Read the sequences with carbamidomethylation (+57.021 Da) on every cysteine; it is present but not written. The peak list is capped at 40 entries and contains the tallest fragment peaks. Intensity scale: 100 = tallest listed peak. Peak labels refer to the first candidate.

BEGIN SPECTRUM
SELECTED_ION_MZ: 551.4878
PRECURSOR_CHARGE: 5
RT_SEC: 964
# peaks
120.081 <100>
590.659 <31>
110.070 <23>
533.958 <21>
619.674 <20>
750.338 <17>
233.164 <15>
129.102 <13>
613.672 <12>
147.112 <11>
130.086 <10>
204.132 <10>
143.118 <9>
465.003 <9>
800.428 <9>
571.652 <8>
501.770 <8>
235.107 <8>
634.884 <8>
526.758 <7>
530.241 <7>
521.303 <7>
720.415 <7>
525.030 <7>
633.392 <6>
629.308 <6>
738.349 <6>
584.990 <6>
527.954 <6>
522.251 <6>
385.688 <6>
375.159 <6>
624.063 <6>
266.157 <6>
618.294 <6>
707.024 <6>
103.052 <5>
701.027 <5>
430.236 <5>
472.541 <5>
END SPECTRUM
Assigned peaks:
y1: 147.112
y5: 633.392
y6: 720.415
y11^2+: 634.884
y14^2+: 800.428
y14^3+: 533.958
y15^3+: 571.652
y16^3+: 590.659
y17^3+: 619.674
y19^3+: 707.024
b7: 750.338
y1-H2O: 129.102
y1-NH3: 130.086
a2: 233.164
FS internal: 235.107
imm(H): 110.070
imm(F): 120.081
Peptide call: IFTSDADFSGITDDHKLAVSHVIHK - strong
PTMs: none; Elemental formula: C123H189N33O39; Calculated monoisotopic mass: 2752.3820 Da; Precursor error: +7.5 ppm; Matched intensity: 67%; Cleavages seen: 10 of 24; Observed mass: 2752.403 Da; Order taken from the database: I1-A6, T12-D14, H15-V19, H21-H24

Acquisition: The enzyme used for digestion was trypsin. Fragmentation type: HCD.